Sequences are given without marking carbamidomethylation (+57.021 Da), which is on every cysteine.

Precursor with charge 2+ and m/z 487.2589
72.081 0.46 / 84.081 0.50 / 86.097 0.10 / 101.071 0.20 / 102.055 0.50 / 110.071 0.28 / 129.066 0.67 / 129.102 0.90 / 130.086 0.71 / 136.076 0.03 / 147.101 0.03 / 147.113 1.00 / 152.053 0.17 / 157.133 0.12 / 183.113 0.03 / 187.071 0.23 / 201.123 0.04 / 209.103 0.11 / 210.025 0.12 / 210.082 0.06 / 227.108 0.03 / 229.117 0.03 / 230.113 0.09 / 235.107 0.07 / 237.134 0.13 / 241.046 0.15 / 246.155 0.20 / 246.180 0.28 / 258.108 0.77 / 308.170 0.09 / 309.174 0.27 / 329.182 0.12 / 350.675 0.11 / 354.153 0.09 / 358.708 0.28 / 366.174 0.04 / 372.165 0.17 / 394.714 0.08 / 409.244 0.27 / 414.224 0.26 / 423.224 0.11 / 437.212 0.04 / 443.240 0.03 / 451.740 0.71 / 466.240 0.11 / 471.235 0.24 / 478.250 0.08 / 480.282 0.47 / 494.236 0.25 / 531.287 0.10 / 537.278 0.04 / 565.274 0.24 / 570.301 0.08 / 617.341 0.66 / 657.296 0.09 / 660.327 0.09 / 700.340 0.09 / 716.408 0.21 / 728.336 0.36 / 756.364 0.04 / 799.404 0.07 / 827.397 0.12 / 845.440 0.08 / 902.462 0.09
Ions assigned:
mz,ion
147.113,y1 +K
246.180,y2 +V
409.244,y3 +Y
480.282,y4 +A
617.341,y5 +H
309.174,y5(2+)
716.408,y6 +V
358.708,y6(2+)
423.224,y7(2+) +E
451.740,y8(2+) +G
129.066,b2 +AG
258.108,b3 +E
494.236,b5 +VH
565.274,b6 +A
728.336,b7 +Y
827.397,b8 +V
129.102,y1-H2O
130.086,y1-NH3
414.224,y7-H2O(2+)
101.071,a2
230.113,a3
466.240,a5
537.278,a6
700.340,a7
799.404,a8
478.250,precursor-H2O(2+)
187.071,int GE
201.123,int EV-CO
209.103,int HA
229.117,int EV
235.107,int AY
237.134,int VH
308.170,int VHA
366.174,int EVH
372.165,int HAY
437.212,int EVHA
471.235,int VHAY
72.081,immonium V
84.081,immonium K-NH3
102.055,immonium E
110.071,immonium H
136.076,immonium Y
Possible identities:
* AGEVHAYVK (high)
PTMs: none | Molecular formula: C44H68N12O13 | Calculated monoisotopic mass: 972.5029 Da | Error: +0.4 ppm | Cleavages seen: 8 of 8 | Neutral mass: 972.503 Da | Order taken from the database: none

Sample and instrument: Species sampled: Pseudomonas aeruginosa PAO1. Sample details: strain: PAO1; material: cell lysate; medium: iron-starvation medium. Enzyme: trypsin. Instrument = Q Exactive.